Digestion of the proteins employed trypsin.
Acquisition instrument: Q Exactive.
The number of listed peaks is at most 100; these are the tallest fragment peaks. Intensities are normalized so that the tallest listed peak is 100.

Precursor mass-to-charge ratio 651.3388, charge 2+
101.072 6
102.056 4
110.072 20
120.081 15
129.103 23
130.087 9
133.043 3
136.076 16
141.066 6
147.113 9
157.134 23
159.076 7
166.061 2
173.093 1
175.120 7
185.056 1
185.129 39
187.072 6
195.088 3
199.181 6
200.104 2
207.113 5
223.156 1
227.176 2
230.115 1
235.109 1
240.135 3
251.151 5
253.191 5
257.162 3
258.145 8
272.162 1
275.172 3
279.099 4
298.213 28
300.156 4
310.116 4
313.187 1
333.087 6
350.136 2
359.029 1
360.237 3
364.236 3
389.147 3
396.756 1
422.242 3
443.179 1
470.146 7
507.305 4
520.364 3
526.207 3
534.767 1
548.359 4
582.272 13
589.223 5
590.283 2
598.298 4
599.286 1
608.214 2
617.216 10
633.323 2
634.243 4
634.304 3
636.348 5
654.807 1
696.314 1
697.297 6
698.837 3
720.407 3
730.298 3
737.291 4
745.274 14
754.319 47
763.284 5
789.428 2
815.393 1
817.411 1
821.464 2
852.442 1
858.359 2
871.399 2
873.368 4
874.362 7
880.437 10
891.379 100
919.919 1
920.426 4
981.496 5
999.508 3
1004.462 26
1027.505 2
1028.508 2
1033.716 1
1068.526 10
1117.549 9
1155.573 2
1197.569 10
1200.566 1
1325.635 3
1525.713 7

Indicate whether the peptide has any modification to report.
Yes, as follows: carbamidomethylation on C8.

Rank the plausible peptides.
ALLIHGDC[+57.0215]FQK [0.99]

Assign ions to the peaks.
147.113 (y1); 275.172 (y2); 422.242 (y3); 582.272 (y4); 697.297 (y5); 754.319 (y6); 891.379 (y7); 1004.462 (y8); 1117.549 (y9); 185.129 (b2); 298.213 (b3); 548.359 (b5); 720.407 (b7); 880.437 (b8); 1027.505 (b9); 1155.573 (b10); 129.103 (y1-H2O); 130.087 (y1-NH3); 257.162 (y2-H2O); 258.145 (y2-NH3); 737.291 (y6-NH3); 873.368 (y7-H2O); 874.362 (y7-NH3); 157.134 (a2); 520.364 (a5); 852.442 (a8); 999.508 (a9); 195.088 (int(HG)); 199.181 (int(LL-CO)); 223.156 (int(IH-CO)); 227.176 (int(LL)); 251.151 (int(IH)); 310.116 (int(HGD)); 333.087 (int(GDC[+57.0215])); 364.236 (int(LIH)); 470.146 (int(HGDC[+57.0215])); 101.072 (imm Q); 110.072 (imm H); 120.081 (imm F); 133.043 (imm C(cam)); 1028.508 (b9 M+1)

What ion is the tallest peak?
m/z 891.379 represents y7, namely the last 7 residues (HGDCFQK), charge 1+.

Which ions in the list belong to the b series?
b2, b3, b5, b7, b8, b9 and b10.

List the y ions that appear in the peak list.
y1, y2, y3, y4, y5, y6, y7, y8 and y9.

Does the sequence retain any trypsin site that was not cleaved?
It has none.